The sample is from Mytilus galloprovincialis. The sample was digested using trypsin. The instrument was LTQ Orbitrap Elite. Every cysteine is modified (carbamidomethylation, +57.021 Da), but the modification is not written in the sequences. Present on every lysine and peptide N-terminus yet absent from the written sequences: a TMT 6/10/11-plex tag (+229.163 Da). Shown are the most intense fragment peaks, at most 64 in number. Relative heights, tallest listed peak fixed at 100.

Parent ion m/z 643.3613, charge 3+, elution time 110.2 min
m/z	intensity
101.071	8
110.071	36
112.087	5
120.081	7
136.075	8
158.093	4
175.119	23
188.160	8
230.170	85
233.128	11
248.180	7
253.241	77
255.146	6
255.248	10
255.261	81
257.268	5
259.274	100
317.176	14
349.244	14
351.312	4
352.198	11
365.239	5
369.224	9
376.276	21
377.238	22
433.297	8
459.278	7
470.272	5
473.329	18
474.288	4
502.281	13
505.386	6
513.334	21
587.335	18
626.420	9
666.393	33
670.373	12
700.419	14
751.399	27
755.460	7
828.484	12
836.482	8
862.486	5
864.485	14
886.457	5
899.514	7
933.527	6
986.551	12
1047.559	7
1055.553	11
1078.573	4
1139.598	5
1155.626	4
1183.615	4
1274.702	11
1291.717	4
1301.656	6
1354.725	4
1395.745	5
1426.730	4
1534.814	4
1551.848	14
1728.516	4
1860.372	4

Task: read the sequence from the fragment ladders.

The precursor has m/z 643.3613 and charge 3+, which gives a neutral mass of 1927.062 Da.

Take water plus a proton (19.018) as the start and read the y series from the C-terminus:
y1 175.119: +156.101 = R
y3 369.224: +194.105 = possibly P + P
y4 470.272: +101.048 = T
y6 666.393: +196.121 = a gap that could be P + V
y 1291.717: +625.324 = an unresolved gap
y 1551.848: +260.131 = a gap that could be L/I + M(+15.99), or P + Y
Final y -> MH+: 376.22 = F with the terminal +229.16

b series read N-terminus first; origin at a proton (1.007):
b1 377.238: +376.231 = F with the terminal +229.16
b2 474.288: +97.050 = P
b 751.399: +277.111 = a gap that could be N + Y
b 864.485: +113.086 = L/I

Across the two ladders, b 474.288 to the complement of y 1291.717: 163.07 = Y
Across the two ladders, b 751.399 to the complement of y 1291.717: 114.04 = possibly N, or G + G
Across the two ladders, b 864.485 to the complement of y 666.393: 398.20 = an unresolved gap

The steps fix FPY{114.04}L{398.20}{196.121}T{194.105}R, where a mass stands for residues that they leave open. L stands for leucine or isoleucine, which have the same mass.

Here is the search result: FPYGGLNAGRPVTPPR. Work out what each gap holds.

114.04 Da is GG, whose residues add up to 114.043.
398.20 Da is NAGR, whose residues add up to 398.203.
196.121 Da is PV, whose residues add up to 196.121.
194.105 Da is PP, whose residues add up to 194.106.
Peptide mass: 1927.063 Da (calculated).

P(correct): 99%
Peak assignments:
ion	m/z
imm R-NH3	112.087
imm F	120.081
imm Y	136.075
y1-NH3	158.093
y1	175.119
intact tag	230.170
y2-NH3	255.146
a1	349.244
y3-NH3	352.198
y3	369.224
b1	377.238
y4	470.272
b2	474.288
y6	666.393
b5	751.399
a6	836.482
y8-NH3	862.486
b6	864.485
y9-NH3	933.527
y10-NH3	1047.559
y13-NH3	1274.702
y13	1291.717
y15-NH3	1534.814
y15	1551.848
Likely interfering peptide: TQQLQASWELHK, charge 3, m/z 643.03; its peaks: y1 376.276, b2 459.278, y2 513.334, b3 587.335, y3 626.420, b4 700.419, y4 755.460, b6 899.514, b7 986.551